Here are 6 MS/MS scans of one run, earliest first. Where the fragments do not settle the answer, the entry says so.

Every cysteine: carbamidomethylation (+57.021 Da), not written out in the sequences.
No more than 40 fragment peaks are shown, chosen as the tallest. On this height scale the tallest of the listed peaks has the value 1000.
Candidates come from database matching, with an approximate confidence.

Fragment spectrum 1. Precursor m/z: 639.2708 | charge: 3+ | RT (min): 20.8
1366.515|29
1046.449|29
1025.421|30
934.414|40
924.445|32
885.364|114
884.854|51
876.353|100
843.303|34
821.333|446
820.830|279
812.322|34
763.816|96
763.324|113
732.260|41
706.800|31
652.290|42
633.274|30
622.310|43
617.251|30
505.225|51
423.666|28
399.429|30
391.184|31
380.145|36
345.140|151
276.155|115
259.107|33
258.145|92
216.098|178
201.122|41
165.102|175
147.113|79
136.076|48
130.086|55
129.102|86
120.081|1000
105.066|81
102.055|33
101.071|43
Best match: FQNDRTEDEQ[Deamidated]FNDEK
How sure: low
Close rivals: FQN[Deamidated]DRTEDEQFNDEK (very low)
The fragments leave the site open.
Measured neutral mass: 1914.791 Da
Peak identities for the leading candidate:
1366.515|29 = n/a
1046.449|29 = n/a
1025.421|30 = y8
934.414|40 = n/a
924.445|32 = n/a
885.364|114 = b14 2+
884.854|51 = y14 2+
876.353|100 = b14-H2O 2+
843.303|34 = n/a
821.333|446 = b13 2+ isotope
820.830|279 = b13 2+
812.322|34 = b13-NH3 2+
763.816|96 = y12 2+
763.324|113 = b12 2+
732.260|41 = n/a
706.800|31 = n/a
652.290|42 = y5
633.274|30 = parent-H2O 3+
622.310|43 = n/a
617.251|30 = n/a
505.225|51 = y4
423.666|28 = n/a
399.429|30 = n/a
391.184|31 = y3
380.145|36 = n/a
345.140|151 = n/a
276.155|115 = y2
259.107|33 = b2-NH3
258.145|92 = y2-H2O
216.098|178 = n/a
201.122|41 = n/a
165.102|175 = n/a
147.113|79 = y1
136.076|48 = n/a
130.086|55 = y1-NH3
129.102|86 = y1-H2O
120.081|1000 = F immonium
105.066|81 = n/a
102.055|33 = E immonium
101.071|43 = Q immonium

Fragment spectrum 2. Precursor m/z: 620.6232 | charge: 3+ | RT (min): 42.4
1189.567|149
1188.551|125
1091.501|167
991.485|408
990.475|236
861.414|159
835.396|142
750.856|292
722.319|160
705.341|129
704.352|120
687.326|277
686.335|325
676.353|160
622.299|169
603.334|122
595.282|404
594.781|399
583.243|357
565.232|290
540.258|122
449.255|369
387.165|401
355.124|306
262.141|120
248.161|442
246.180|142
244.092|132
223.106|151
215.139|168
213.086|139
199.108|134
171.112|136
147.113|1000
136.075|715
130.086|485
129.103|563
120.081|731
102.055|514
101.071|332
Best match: QADGAASAPTEEEEEVVK
How sure: fairly high
Close rivals: none
Measured neutral mass: 1858.848 Da; Order not shown by the fragments: Q1-A8, E14-V16
Peak identities:
1189.567|149 = n/a
1188.551|125 = y10
1091.501|167 = y9
991.485|408 = n/a
990.475|236 = y8
861.414|159 = y7
835.396|142 = n/a
750.856|292 = n/a
722.319|160 = n/a
705.341|129 = n/a
704.352|120 = n/a
687.326|277 = n/a
686.335|325 = n/a
676.353|160 = n/a
622.299|169 = n/a
603.334|122 = y5
595.282|404 = y10 2+ isotope
594.781|399 = y10 2+
583.243|357 = b7-H2O
565.232|290 = n/a
540.258|122 = n/a
449.255|369 = n/a
387.165|401 = n/a
355.124|306 = b4-NH3
262.141|120 = n/a
248.161|442 = n/a
246.180|142 = y2
244.092|132 = internal ADG
223.106|151 = n/a
215.139|168 = n/a
213.086|139 = n/a
199.108|134 = n/a
171.112|136 = n/a
147.113|1000 = y1
136.075|715 = n/a
130.086|485 = y1-NH3
129.103|563 = y1-H2O
120.081|731 = n/a
102.055|514 = E immonium
101.071|332 = a1

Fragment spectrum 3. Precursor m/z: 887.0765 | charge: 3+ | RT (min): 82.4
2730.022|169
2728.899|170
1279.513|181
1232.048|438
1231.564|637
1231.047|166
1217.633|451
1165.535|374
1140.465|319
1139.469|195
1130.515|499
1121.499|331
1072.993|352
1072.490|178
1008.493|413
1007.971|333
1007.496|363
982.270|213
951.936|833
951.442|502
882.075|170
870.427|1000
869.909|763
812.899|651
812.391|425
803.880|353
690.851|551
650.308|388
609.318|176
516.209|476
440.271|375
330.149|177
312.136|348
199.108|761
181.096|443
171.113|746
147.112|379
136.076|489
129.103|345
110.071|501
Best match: PTMADELYN[Deamidated]QDYPIHSVEDRHK
How sure: fairly high
Close rivals: none
Measured neutral mass: 2658.208 Da; Order not shown by the fragments: P1-T2, A4-D5, Q10-D11, P13-I14, S16-D19, R20-H21
Peak identities:
2730.022|169 = n/a
2728.899|170 = n/a
1279.513|181 = b11
1232.048|438 = n/a
1231.564|637 = n/a
1231.047|166 = y20 2+
1217.633|451 = y10
1165.535|374 = y19 2+
1140.465|319 = n/a
1139.469|195 = n/a
1130.515|499 = n/a
1121.499|331 = y18-NH3 2+
1072.993|352 = y17 2+ isotope
1072.490|178 = y17 2+
1008.493|413 = y8 isotope
1007.971|333 = y16 2+
1007.496|363 = y8
982.270|213 = n/a
951.936|833 = y15 2+ isotope
951.442|502 = y15 2+
882.075|170 = n/a
870.427|1000 = y7
869.909|763 = y14 2+
812.899|651 = y13 2+ isotope
812.391|425 = y13 2+
803.880|353 = y13-NH3 2+
690.851|551 = y11 2+
650.308|388 = n/a
609.318|176 = y10 2+
516.209|476 = b5
440.271|375 = y3
330.149|177 = b3
312.136|348 = b3-H2O
199.108|761 = b2
181.096|443 = b2-H2O
171.113|746 = a2
147.112|379 = y1
136.076|489 = Y immonium
129.103|345 = y1-H2O
110.071|501 = H immonium

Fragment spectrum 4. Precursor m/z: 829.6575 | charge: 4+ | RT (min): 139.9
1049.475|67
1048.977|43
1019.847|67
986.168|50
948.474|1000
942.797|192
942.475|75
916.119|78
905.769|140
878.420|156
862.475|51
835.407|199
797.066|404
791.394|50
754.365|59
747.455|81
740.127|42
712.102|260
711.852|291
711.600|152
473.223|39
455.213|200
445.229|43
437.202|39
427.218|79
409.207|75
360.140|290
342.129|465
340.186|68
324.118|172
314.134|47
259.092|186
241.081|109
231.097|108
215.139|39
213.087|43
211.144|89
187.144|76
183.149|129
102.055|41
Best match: EETLPLEDGWWGPGTRSAAREDDSIRPFK
How sure: fairly high
Close rivals: none
Measured neutral mass: 3314.601 Da; Order not shown by the fragments: G9-A18, A19-D22, S24-K29
Peak identities:
1049.475|67 = n/a
1048.977|43 = n/a
1019.847|67 = y27 3+
986.168|50 = y26 3+
948.474|1000 = y25 3+
942.797|192 = n/a
942.475|75 = n/a
916.119|78 = y24 3+
905.769|140 = n/a
878.420|156 = y23 3+
862.475|51 = y7
835.407|199 = y22 3+
797.066|404 = y21 3+
791.394|50 = n/a
754.365|59 = n/a
747.455|81 = y6
740.127|42 = n/a
712.102|260 = n/a
711.852|291 = n/a
711.600|152 = n/a
473.223|39 = b4
455.213|200 = b4-H2O
445.229|43 = y11 3+
437.202|39 = n/a
427.218|79 = n/a
409.207|75 = n/a
360.140|290 = b3
342.129|465 = b3-H2O
340.186|68 = internal PLE
324.118|172 = n/a
314.134|47 = n/a
259.092|186 = b2
241.081|109 = b2-H2O
231.097|108 = a2
215.139|39 = internal TL
213.087|43 = n/a
211.144|89 = internal LP
187.144|76 = internal TL-CO
183.149|129 = internal LP-CO
102.055|41 = a1

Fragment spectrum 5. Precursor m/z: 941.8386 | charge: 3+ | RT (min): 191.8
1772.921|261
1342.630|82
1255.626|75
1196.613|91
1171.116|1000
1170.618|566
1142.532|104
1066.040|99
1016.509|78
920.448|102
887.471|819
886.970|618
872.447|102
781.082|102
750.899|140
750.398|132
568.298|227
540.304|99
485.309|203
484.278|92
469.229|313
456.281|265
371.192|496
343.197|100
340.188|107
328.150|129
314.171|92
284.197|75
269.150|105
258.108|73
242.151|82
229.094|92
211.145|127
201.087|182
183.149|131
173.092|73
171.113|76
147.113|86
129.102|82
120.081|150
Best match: AELGIPLEEVPPEEINYLTRIHYK
How sure: fairly high
Close rivals: none
Measured neutral mass: 2822.494 Da; Order not shown by the fragments: A1-E2, P6-V10, P11-Y23
Peak identities:
1772.921|261 = y14
1342.630|82 = n/a
1255.626|75 = n/a
1196.613|91 = n/a
1171.116|1000 = y19 2+ isotope
1170.618|566 = y19 2+
1142.532|104 = n/a
1066.040|99 = n/a
1016.509|78 = n/a
920.448|102 = n/a
887.471|819 = y14 2+ isotope
886.970|618 = y14 2+
872.447|102 = n/a
781.082|102 = n/a
750.899|140 = n/a
750.398|132 = n/a
568.298|227 = internal PLEEV
540.304|99 = n/a
485.309|203 = n/a
484.278|92 = b5
469.229|313 = internal PLEE
456.281|265 = a5
371.192|496 = b4
343.197|100 = a4
340.188|107 = internal PLE
328.150|129 = n/a
314.171|92 = b3
284.197|75 = internal LGI
269.150|105 = n/a
258.108|73 = n/a
242.151|82 = n/a
229.094|92 = n/a
211.145|127 = n/a
201.087|182 = b2
183.149|131 = n/a
173.092|73 = a2
171.113|76 = n/a
147.113|86 = y1
129.102|82 = y1-H2O
120.081|150 = n/a

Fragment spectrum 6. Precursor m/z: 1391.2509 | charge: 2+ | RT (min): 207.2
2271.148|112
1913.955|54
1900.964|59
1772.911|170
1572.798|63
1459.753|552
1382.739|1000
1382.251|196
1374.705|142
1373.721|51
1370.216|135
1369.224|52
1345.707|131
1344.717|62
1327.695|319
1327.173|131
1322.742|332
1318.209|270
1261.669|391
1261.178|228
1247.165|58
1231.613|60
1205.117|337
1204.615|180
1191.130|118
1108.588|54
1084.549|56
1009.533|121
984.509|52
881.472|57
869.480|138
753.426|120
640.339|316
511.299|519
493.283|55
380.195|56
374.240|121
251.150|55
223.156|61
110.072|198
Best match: SLIGVRNENTFLDLTVQQIEHLNK
How sure: fairly high
Close rivals: none
Measured neutral mass: 2780.487 Da; Order not shown by the fragments: S1-E8, N9-L12, L14-V16
Peak identities:
2271.148|112 = n/a
1913.955|54 = n/a
1900.964|59 = n/a
1772.911|170 = n/a
1572.798|63 = n/a
1459.753|552 = b13
1382.739|1000 = parent-NH3 2+
1382.251|196 = parent-H2O 2+
1374.705|142 = n/a
1373.721|51 = n/a
1370.216|135 = n/a
1369.224|52 = n/a
1345.707|131 = n/a
1344.717|62 = b12
1327.695|319 = b12-NH3
1327.173|131 = n/a
1322.742|332 = y11
1318.209|270 = b23 2+
1261.669|391 = b22 2+ isotope
1261.178|228 = b22 2+
1247.165|58 = n/a
1231.613|60 = n/a
1205.117|337 = b21 2+ isotope
1204.615|180 = b21 2+
1191.130|118 = n/a
1108.588|54 = n/a
1084.549|56 = n/a
1009.533|121 = y8
984.509|52 = n/a
881.472|57 = y7
869.480|138 = b8
753.426|120 = y6
640.339|316 = y5
511.299|519 = y4
493.283|55 = n/a
380.195|56 = internal IEH
374.240|121 = y3
251.150|55 = internal HL
223.156|61 = internal HL-CO
110.072|198 = H immonium

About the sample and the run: The sample is from Homo sapiens. Sample conditions: method: Q Exactive, LC-MS/MS. Cleaved with trypsin. Fragmentation was carried out by HCD.